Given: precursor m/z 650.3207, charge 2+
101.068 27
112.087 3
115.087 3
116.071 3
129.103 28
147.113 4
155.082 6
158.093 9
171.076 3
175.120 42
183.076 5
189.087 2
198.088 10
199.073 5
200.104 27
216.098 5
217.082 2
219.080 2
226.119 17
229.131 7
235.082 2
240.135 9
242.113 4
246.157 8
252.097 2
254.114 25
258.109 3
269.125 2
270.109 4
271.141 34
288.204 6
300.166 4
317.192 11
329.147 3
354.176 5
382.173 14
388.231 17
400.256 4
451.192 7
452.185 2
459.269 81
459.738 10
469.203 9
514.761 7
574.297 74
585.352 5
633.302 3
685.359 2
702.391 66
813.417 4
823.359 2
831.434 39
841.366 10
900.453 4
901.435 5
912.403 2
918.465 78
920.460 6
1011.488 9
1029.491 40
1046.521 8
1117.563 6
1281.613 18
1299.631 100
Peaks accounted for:
175.12 y1
246.16 y2
317.19 y3
388.23 y4
459.27 y5
574.30 y6
702.39 y7
831.43 y8
918.47 y9
459.74 y9^2
1046.52 y10
1117.56 y11
183.08 b2
254.11 b3
382.17 b4
469.20 b5
841.37 b8
912.40 b9
158.09 y1-NH3
229.13 y2-NH3
300.17 y3-NH3
685.36 y7-NH3
813.42 y8-H2O
900.45 y9-H2O
901.44 y9-NH3
1029.49 y10-NH3
514.76 y10-H2O^2
451.19 b5-H2O
823.36 b8-H2O
155.08 a2
226.12 a3
354.18 a4
1299.63 parent
189.09 int(SE-CO)
198.09 int(QS-H2O)
199.07 int(SE-H2O)
200.10 int(AQ)
216.10 int(QS)
217.08 int(SE)
258.11 int(DAA)
271.14 int(AAQ)
329.15 int(DAAA)
112.09 imm(R-NH3)
Peptide: (-17.03)-QAAQSEKDAAAAR (confidence 0.99)
Modified residues: cyclisation to pyroglutamate on the N-terminus
Elemental formula: C52H86N18O21
Theoretical neutral mass: 1298.6215 Da
Matched intensity: 85%
Bonds covered: 11 of 12
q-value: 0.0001
Precursor neutral mass: 1298.627 Da

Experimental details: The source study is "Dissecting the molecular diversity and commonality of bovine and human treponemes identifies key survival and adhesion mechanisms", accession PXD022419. Recorded for this sample: organism: Treponema sp. T19; material: cell pellet. The enzyme used for digestion was trypsin. The mass spectrometer used for acquisition was Q Exactive.